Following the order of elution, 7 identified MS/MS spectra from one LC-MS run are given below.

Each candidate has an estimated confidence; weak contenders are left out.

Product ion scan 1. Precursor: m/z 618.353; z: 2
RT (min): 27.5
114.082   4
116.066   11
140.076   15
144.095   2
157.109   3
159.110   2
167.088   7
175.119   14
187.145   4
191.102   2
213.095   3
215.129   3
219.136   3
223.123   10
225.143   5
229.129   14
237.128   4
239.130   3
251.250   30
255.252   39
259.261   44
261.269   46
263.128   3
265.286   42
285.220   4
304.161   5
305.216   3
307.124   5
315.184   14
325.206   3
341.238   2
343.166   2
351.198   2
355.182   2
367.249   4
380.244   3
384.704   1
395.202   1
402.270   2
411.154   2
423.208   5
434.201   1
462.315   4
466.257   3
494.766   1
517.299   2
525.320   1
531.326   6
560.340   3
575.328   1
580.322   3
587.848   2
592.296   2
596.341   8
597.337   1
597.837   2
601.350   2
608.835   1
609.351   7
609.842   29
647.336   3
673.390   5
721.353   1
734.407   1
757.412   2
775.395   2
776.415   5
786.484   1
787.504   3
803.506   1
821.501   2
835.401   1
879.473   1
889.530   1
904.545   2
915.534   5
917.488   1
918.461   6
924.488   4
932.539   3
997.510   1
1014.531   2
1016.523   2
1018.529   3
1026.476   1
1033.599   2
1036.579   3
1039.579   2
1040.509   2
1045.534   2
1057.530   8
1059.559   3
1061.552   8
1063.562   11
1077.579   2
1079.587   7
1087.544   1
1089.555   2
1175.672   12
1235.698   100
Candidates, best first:
- (+304.21)-RQTIEER: 90%
Modified residues: a TMTpro tag on the N-terminus
Species: Cricetulus griseus
Explained peaks: 1235.698 is precursor, 609.842 is precursor-NH3 2+, 175.119 is y1, 609.351 is precursor-H2O 2+, 304.161 is y2, 673.390 is b3-NH3, 157.109 is y1-H2O, 305.216 is whole tag, 647.336 is y5, 775.395 is y6, 786.484 is b4-NH3, 803.506 is b4

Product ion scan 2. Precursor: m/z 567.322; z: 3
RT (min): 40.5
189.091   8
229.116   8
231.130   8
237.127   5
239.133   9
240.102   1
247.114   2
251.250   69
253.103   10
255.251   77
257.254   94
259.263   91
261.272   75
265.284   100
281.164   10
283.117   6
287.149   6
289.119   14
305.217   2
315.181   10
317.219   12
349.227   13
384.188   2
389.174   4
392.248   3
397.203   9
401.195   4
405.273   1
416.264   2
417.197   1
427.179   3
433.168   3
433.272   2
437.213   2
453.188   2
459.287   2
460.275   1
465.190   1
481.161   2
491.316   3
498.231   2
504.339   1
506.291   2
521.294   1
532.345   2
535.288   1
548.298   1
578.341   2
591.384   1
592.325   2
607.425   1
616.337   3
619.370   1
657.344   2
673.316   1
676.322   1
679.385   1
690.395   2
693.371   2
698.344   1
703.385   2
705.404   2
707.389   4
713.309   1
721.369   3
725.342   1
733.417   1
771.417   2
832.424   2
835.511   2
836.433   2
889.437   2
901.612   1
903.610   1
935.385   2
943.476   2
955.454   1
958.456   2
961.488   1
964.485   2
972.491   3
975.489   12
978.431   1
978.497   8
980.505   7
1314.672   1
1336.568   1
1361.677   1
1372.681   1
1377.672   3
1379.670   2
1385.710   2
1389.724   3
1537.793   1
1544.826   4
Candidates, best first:
- (+304.21)-SVSEEQEK(+304.21)R: 90%
Modified residues: a TMTpro tag on the N-terminus and a TMTpro tag on K8
Species: Cricetulus griseus
Explained peaks: 707.389 is b4, 491.316 is b2, 392.248 is b1, 578.341 is b3, 836.433 is b5, 964.485 is b6, 305.217 is whole tag, 607.425 is y2

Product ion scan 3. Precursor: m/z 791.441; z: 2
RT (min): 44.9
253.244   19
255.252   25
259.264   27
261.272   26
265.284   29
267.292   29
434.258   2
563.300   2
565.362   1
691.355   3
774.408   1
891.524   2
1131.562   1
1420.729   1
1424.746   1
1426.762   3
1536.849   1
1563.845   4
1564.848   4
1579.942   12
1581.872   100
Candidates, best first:
- (+304.21)-EEQTPQNK(+304.21): 90%
Modified residues: a TMTpro tag on the N-terminus and a TMTpro tag on K8
Explained peaks: 1581.872 is precursor, 691.355 is b3, 891.524 is y5, 563.300 is b2, 434.258 is b1, 565.362 is y2, 1131.562 is b7

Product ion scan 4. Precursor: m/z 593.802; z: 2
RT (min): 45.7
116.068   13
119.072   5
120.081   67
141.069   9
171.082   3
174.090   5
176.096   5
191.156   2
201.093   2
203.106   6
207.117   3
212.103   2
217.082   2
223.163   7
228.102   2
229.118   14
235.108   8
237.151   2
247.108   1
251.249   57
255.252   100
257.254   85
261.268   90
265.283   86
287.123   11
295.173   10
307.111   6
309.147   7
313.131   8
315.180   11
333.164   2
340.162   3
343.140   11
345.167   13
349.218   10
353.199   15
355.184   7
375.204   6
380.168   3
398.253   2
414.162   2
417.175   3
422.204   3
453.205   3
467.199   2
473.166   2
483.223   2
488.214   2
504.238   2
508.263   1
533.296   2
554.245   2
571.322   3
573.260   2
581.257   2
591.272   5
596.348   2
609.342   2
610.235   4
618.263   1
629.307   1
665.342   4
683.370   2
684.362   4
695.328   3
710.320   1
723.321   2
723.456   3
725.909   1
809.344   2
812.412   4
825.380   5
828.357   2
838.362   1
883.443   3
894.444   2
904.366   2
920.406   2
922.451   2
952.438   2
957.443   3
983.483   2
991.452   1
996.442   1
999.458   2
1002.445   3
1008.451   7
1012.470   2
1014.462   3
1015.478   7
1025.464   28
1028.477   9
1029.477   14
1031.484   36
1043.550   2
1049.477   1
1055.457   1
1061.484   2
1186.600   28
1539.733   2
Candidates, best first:
- (+304.21)-GFSSEAER: 90%
Modified residues: a TMTpro tag on the N-terminus
Explained peaks: 120.081 is F immonium, 1186.600 is precursor, 375.204 is y3, 591.272 is y5, 825.380 is y7, 812.412 is b5, 883.443 is b6, 504.238 is y4, 596.348 is b3, 573.260 is y5-H2O, 683.370 is b4

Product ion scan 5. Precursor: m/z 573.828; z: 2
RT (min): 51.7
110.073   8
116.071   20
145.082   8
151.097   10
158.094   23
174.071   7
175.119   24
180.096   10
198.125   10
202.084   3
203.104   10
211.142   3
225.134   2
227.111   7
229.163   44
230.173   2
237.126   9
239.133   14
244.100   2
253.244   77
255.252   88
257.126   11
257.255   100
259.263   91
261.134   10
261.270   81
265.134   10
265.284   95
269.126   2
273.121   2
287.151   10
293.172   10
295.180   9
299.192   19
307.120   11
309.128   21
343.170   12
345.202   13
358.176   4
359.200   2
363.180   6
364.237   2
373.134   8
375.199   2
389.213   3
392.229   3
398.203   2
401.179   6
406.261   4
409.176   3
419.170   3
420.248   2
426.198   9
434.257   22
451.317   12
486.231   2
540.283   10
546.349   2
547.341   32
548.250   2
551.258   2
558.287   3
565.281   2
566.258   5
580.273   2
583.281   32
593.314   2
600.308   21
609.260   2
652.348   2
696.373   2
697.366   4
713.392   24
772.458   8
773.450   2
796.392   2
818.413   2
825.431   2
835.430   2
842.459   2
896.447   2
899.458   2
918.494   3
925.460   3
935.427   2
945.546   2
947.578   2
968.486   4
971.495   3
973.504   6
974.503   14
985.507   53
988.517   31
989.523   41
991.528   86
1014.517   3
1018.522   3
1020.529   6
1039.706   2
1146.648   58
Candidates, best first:
- (+304.21)-EIPQAER: 90%
Modified residues: a TMTpro tag on the N-terminus
Species: Cricetulus griseus
Explained peaks: 1146.648 is precursor, 583.281 is y5-NH3, 547.341 is b2, 175.119 is y1, 713.392 is y6, 158.094 is y1-NH3, 434.257 is b1, 600.308 is y5, 772.458 is b4, 358.176 is y3-NH3, 406.261 is a1, 696.373 is y6-NH3, 375.199 is y3, 486.231 is y4-NH3

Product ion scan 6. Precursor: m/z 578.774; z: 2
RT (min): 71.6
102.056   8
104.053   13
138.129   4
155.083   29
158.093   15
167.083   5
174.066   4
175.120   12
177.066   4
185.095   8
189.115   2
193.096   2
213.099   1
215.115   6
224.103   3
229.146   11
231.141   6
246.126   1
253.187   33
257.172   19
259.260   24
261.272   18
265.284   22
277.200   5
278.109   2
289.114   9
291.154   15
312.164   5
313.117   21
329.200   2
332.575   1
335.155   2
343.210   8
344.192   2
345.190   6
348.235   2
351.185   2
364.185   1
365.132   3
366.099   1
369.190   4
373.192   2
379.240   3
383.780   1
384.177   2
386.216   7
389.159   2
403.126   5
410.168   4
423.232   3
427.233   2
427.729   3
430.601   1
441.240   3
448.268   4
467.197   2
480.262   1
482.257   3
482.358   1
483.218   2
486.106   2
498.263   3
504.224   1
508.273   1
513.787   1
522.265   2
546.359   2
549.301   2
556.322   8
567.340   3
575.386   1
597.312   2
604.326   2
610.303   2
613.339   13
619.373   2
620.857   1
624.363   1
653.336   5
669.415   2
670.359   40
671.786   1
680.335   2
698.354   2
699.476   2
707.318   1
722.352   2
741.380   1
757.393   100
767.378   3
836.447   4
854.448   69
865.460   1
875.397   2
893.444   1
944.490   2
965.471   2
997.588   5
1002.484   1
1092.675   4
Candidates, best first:
- (+42.01)-MEPSGGGLGPGR: 99%
Modified residues: acetylation on the N-terminus
Explained peaks: 757.393 is y9, 854.448 is y10, 670.359 is y8, 155.083 is int(GP), 158.093 is y1-NH3, 613.339 is y7, 104.053 is M immonium, 175.120 is y1, 102.056 is E immonium, 556.322 is y6, 386.216 is y4, 215.115 is y2-NH3, 653.336 is y8-NH3, 312.164 is y3-NH3, 836.447 is y10-H2O, 369.190 is y4-NH3, 427.729 is y10 2+, 965.471 is y11-H2O

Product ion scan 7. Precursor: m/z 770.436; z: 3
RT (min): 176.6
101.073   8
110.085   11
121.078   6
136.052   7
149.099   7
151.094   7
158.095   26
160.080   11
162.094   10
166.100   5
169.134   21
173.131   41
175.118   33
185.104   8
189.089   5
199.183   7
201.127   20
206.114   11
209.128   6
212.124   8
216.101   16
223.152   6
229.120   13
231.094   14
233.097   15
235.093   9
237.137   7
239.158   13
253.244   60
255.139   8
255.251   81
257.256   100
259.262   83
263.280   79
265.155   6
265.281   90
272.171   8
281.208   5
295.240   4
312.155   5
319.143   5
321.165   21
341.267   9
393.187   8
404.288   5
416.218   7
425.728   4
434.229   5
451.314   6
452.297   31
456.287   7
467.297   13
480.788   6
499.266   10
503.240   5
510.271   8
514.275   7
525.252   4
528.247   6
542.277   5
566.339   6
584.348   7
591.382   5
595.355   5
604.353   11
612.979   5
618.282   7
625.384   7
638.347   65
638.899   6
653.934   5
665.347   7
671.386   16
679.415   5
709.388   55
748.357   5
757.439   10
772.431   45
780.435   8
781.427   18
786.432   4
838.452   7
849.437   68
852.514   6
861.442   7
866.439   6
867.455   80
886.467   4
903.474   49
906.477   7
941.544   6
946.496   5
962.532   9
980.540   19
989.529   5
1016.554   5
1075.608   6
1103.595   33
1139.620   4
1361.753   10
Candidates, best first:
- (+304.21)-FADAASLLLSLMTSQIAPR: 99%
Modified residues: a TMTpro tag on the N-terminus
Explained peaks: 867.455 is b6, 849.437 is b6-H2O, 638.347 is b3, 709.388 is b4, 903.474 is y8, 772.431 is y7, 175.118 is y1, 1103.595 is y10, 158.095 is y1-NH3, 980.540 is b7, 671.386 is y6, 962.532 is b7-H2O, 780.435 is b5, 272.171 is y2, 456.287 is y4, 584.348 is y5, 1075.608 is b8-H2O, 1016.554 is y9

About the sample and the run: The biological material was derived from Cricetulus griseus. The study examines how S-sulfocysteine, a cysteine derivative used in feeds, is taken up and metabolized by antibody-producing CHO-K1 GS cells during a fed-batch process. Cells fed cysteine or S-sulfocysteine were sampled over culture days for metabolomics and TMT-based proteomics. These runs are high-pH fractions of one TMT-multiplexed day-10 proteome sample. The sample: run type: fraction series; strain: CHO-K1 GS; material: cells; extract: tryptic peptides, high pH reversed-phase fraction; fraction: fraction 1. Proteolysis was carried out with trypsin. MS used: timsTOF Pro.